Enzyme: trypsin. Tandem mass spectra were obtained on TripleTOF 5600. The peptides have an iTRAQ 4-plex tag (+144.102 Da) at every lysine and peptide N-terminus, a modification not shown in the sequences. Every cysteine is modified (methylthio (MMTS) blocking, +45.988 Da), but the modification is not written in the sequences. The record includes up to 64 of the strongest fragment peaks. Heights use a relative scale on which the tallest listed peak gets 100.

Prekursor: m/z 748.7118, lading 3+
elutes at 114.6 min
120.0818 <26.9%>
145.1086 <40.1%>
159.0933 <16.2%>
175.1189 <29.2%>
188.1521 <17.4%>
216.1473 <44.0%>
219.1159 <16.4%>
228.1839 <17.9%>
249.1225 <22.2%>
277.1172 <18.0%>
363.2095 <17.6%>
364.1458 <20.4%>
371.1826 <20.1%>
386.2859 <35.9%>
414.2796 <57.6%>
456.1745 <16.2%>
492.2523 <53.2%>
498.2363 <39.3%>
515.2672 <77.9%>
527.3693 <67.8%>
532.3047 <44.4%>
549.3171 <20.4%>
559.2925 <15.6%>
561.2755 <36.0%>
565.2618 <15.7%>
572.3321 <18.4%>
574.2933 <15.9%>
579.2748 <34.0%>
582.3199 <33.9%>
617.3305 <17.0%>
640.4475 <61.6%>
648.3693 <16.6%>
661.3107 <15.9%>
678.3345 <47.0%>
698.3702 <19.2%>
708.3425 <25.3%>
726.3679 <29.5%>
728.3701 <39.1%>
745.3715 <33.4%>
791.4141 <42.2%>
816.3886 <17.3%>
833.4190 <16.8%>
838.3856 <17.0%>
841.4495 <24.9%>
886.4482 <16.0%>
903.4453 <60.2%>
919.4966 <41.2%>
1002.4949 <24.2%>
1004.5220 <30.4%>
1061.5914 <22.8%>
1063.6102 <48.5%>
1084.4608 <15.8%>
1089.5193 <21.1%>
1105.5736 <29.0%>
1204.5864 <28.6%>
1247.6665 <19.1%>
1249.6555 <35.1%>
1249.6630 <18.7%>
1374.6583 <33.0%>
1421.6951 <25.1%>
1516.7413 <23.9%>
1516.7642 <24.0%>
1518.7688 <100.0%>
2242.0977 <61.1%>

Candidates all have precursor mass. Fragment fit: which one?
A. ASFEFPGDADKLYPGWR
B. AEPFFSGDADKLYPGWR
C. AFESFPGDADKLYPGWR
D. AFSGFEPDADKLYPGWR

AFESFPGDADKLYPGWR, option C.

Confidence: 0.99
Assignments: [(120.0818, "Imm-F"), (145.1086, "tag ion"), (159.0933, "Imm-W"), (175.1189, "y1"), (188.1521, "a1"), (216.1473, "b1"), (363.2095, "b2"), (364.1458, "FES internal"), (492.2523, "b3"), (498.2363, "y4-17"), (515.2672, "y4"), (532.3047, "y7(2+)"), (561.2755, "b4-18"), (574.2933, "DADK internal"), (579.2748, "b4"), (661.3107, "y5-17"), (678.3345, "y5"), (708.3425, "b5-18"), (726.3679, "b5"), (791.4141, "y6"), (833.4190, "y13(2+)"), (1063.6102, "y7"), (1249.6630, "y9"), (1421.6951, "y11"), (1518.7688, "y12")]